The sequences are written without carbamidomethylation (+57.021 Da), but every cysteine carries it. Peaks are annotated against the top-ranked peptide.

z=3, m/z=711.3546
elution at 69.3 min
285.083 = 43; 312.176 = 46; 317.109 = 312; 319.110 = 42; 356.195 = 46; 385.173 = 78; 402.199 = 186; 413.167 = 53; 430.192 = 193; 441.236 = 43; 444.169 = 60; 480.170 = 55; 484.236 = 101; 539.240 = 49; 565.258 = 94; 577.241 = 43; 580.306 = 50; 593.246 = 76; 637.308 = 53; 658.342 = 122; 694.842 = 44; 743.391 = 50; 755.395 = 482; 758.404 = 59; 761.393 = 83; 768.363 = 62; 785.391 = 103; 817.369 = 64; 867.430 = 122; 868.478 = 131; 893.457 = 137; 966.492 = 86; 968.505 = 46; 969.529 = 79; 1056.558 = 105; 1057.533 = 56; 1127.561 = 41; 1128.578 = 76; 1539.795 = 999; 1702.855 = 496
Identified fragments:
  312.176 y2
  317.109 b3
  402.199 a4
  413.167 b4-NH3
  430.192 b4
  484.236 internal PISAD
  658.342 y5
  755.395 y6
  761.393 y14-H2O^2
  868.478 y7
  969.529 y8
  1056.558 y9
  1539.795 y14
  1702.855 y15
Peptide: SNDIYPISADSTLPFAQHR
Estimated confidence: 99%
Next best: none found
Chemical formula: C94H142N26O31
Monoisotopic mass: 2131.0334 Da
Matched intensity: 67%
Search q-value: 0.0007
From protein: Xaa-Pro aminopeptidase (SAMN05444388_109128, A0A1M5S5B0)
Location: 32-50
Organism: Flavobacterium johnsoniae
Observed mass: 2131.042 Da
Peptide ends: one end was not made by the enzyme

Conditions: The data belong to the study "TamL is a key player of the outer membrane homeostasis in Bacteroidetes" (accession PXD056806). Organism: Flavobacterium johnsoniae. Sample details: medium: CYE medium. The digesting enzyme was trypsin. Instrument: timsTOF Pro.